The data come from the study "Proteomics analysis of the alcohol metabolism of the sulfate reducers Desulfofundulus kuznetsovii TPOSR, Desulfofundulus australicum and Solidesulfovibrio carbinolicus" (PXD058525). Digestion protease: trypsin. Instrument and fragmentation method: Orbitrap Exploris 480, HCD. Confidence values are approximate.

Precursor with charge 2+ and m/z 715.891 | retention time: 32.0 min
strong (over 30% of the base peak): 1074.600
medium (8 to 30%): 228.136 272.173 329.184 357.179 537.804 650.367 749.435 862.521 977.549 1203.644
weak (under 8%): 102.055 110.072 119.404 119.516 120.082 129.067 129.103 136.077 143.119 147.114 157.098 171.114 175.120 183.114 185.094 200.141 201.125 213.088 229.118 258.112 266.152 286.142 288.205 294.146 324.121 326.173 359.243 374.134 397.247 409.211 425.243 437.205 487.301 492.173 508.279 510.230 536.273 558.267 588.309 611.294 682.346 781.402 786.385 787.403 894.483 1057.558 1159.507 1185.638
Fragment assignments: {"y1 +R": 175.120, "y2 +I": 288.205, "y3 +A": 359.243, "y4 +Q": 487.301, "y5 +Y": 650.367, "y6 +V": 749.435, "y7 +L": 862.521, "y8 +D": 977.549, "y9 +P": 1074.600, "y9²⁺": 537.804, "y10 +E": 1203.644, "b2 +AG": 129.067, "b3 +V": 228.136, "b4 +E": 357.179, "b7 +PDL": 682.346, "y10-H2O": 1185.638, "a3": 200.141, "a4": 329.184, "int(GV-CO)": 129.103, "int(GV)": 157.098, "int(PD-CO)": 185.094, "int(VE-CO)": 201.125, "int(PD)": 213.088, "int(VE)": 229.118, "int(GVE)": 286.142, "int(VEP)": 326.173, "int(PDLV)": 425.243, "int(PDLVY)": 588.309, "imm E": 102.055, "imm Y": 136.077}
Ranked matches:
1) AGVEPDLVYQAIR (near certain, 99%)
Explained intensity: 76%; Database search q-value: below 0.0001